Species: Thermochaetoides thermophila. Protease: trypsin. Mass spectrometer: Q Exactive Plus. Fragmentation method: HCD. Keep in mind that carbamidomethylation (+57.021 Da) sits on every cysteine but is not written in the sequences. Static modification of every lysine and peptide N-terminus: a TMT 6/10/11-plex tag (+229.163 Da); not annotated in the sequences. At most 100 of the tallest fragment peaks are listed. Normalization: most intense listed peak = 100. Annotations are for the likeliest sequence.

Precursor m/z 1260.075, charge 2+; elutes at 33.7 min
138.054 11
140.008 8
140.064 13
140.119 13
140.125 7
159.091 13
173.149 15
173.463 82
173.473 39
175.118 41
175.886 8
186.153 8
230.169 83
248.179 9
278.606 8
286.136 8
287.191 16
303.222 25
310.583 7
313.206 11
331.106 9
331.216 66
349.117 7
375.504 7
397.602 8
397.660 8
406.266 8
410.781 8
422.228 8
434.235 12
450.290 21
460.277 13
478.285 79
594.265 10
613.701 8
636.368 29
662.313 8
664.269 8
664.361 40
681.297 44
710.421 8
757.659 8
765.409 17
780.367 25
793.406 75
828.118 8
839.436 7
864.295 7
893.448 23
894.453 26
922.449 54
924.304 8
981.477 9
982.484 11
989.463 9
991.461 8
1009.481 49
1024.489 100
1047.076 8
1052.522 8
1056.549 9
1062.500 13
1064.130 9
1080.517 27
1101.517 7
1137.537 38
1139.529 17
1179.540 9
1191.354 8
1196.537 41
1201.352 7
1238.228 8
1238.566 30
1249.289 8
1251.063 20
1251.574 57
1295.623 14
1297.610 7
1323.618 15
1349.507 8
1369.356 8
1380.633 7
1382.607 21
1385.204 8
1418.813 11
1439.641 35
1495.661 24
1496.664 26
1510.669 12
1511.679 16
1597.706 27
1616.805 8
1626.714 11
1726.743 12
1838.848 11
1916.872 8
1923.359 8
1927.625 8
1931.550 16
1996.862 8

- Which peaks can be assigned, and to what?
  imm(W) 159.091, y1 175.118, whole tag 230.169, a1 303.222, int(SCT-H2O) 331.106, b1 331.216, int(SCT) 349.117, y4 434.235, a2 450.290, b2-H2O 460.277, b2 478.285, y5 594.265, a3 636.368, y6-NH3 664.269, b3 664.361, y6 681.297, a4 765.409, y7 780.367, b4 793.406, y8 893.448, a5 894.453, b5 922.449, b6-H2O 991.461, b6 1009.481, y9 1024.489, a7 1052.522, b7-H2O 1062.500, b7 1080.517, b8 1137.537, y11 1196.537, parent-H2O^2 1251.063, parent-NH3^2 1251.574, a9 1295.623, b9 1323.618, b10 1380.633, y12 1382.607, y13 1439.641, b11 1495.661, b11 iso1 1496.664, y14 1510.669, y14 iso1 1511.679, y15 1597.706, b12 1626.714, y16 1726.743, b14 1838.848

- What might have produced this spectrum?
  TFWEESAGWGDMIVSCTSAR
Confidence: 99%

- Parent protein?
  Glycerol-3-phosphate dehydrogenase [NAD(+)] (CTHT_0056030, G0SC59, Chaetomium thermophilum), residues 314 to 333.

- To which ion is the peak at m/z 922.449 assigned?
  m/z 922.449 is due to b5, that is, the first 5 residues (TFWEE), charge 1+.

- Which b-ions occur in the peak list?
  b1, b2, b3, b4, b5, b6, b7, b8, b9, b10, b11, b12 and b14.

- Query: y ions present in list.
  y1, y4, y5, y6, y7, y8, y9, y11, y12, y13, y14, y15 and y16.